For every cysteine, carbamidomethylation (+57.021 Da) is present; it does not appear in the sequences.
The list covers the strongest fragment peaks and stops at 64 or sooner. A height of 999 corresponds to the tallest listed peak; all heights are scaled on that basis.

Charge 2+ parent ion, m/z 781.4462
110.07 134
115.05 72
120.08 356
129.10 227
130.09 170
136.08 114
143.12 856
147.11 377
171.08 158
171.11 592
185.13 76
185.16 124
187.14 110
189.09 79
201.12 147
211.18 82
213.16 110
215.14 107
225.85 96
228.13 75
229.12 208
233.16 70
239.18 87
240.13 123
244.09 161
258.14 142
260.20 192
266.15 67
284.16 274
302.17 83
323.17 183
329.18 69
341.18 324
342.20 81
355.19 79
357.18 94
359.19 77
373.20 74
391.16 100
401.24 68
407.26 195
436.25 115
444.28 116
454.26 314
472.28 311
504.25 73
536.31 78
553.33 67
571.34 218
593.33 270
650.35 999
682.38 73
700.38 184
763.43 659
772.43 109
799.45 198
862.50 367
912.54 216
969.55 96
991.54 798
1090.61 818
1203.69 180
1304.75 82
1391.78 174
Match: AVSTLVEVLGGEFLK, 90%
Elemental formula: C72H120N16O22; Precursor mass error: +1.0 ppm; Backbone bonds with an ion: 13 of 14; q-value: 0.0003; Protein's organism: Homo sapiens; Precursor neutral mass: 1560.878 Da; Specificity: one end was not made by the enzyme; Residues the ladder does not order: A1-V2
Peaks accounted for: 115.05 int(GG) | 120.08 imm(F) | 129.10 y1-H2O | 130.09 y1-NH3 | 143.12 a2 | 147.11 y1 | 171.08 int(ST-H2O) | 171.11 b2 | 185.16 int(LV-CO) | 187.14 int(TL-CO) | 189.09 int(ST) | 201.12 int(VE-CO) | 213.16 int(LV) | 215.14 int(TL) | 228.13 int(LGG) | 229.12 int(VE) | 240.13 b3-H2O | 244.09 int(GGE) | 258.14 b3 | 260.20 y2 | 284.16 int(STL-H2O) | 302.17 int(STL) | 341.18 b4-H2O | 342.20 int(LVE) | 357.18 int(LGGE) | 359.19 b4 | 391.16 int(GGEF) | 401.24 int(VSTL) | 407.26 y3 | 444.28 a5 | 454.26 b5-H2O | 472.28 b5 | 536.31 y4 | 553.33 b6-H2O | 571.34 b6 | 593.33 y5 | 650.35 y6 | 682.38 b7-H2O | 700.38 b7 | 763.43 y7 | 772.43 precursor-H2O(2+) | 799.45 b8 | 862.50 y8 | 912.54 b9 | 969.55 b10 | 991.54 y9 | 1090.61 y10 | 1203.69 y11 | 1304.75 y12 | 1391.78 y13

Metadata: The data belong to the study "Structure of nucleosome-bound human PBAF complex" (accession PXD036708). Sampled organism(s): Homo sapiens. Protease used: trypsin. Run on Q Exactive, fragmented with HCD.